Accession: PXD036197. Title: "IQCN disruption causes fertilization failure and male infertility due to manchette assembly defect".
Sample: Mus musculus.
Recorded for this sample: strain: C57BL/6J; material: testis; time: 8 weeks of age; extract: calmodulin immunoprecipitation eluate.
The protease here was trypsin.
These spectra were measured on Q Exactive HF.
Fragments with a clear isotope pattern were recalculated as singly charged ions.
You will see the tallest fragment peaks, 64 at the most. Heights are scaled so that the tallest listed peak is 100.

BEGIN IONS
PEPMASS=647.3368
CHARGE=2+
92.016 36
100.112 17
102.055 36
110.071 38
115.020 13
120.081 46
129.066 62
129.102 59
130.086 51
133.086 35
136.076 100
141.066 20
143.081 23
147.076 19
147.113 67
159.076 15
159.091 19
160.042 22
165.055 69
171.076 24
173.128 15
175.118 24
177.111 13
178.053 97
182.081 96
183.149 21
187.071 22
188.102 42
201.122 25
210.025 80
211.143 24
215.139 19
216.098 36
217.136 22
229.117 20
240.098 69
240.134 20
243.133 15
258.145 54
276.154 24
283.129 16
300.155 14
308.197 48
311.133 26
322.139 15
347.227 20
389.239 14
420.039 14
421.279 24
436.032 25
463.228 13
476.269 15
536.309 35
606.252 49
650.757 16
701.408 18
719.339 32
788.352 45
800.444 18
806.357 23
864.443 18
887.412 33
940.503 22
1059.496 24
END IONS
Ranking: {"(-17.03)-QLEHDISVIEK": "high, 99%"}
PTMs: cyclisation to pyroglutamate on the N-terminus | Chemical formula: C57H92N14O20 | Theoretical neutral mass: 1292.6612 Da | Mass error: -1.7 ppm | Share of listed intensity explained: 26% | Bond coverage: 7 of 10 | From protein: Enkurin (Enkur, Q6SP97) | Protein positions: 236-246 | Observed mass: 1292.659 Da
Peak assignments: E immonium = 102.06, H immonium = 110.07, y1-18 = 129.10, y1-17 = 130.09, y1 = 147.11, y2-18 = 258.15, y2 = 276.15, y3 = 389.24, b5 = 606.25, b6 = 719.34, b7-18 = 788.35, b7 = 806.36, b8-18 = 887.41, y8 = 940.50